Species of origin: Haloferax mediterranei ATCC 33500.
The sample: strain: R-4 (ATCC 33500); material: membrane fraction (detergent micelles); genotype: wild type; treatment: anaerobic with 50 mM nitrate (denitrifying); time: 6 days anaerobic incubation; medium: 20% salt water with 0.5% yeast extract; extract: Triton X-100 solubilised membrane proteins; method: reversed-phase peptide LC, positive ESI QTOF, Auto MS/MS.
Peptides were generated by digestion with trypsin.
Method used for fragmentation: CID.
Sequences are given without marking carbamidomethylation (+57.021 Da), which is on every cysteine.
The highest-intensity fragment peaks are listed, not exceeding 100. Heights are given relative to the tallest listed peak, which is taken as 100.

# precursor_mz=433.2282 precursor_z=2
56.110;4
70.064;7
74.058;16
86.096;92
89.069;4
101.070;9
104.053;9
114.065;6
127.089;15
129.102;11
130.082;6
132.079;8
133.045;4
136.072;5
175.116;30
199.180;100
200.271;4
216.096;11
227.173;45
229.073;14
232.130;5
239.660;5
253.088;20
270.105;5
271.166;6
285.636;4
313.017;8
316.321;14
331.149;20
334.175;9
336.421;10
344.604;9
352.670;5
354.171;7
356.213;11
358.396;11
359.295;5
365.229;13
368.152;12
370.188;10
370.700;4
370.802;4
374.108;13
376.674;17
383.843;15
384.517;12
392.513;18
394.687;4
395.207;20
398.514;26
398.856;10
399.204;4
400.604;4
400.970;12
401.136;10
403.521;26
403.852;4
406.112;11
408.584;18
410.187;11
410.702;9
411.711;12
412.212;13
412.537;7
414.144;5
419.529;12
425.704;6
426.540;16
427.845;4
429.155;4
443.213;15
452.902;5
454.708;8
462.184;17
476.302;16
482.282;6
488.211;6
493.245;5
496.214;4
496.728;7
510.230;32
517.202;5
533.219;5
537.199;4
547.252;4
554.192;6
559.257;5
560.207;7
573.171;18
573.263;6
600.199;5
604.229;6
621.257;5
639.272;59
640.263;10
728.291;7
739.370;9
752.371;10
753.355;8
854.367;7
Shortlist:
- LIEDGYR	0.98
PTMs: none
Calculated monoisotopic mass: 864.4341 Da
Precursor mass error: +8.9 ppm
Share of listed intensity explained: 33%
Backbone bonds with an ion: 5 of 6
Fragment matches:
86.096,L/I immonium
175.116,y1
199.180,a2
227.173,b2
356.213,b3
395.207,y3
510.230,y4
621.257,y5-H2O
639.272,y5
752.371,y6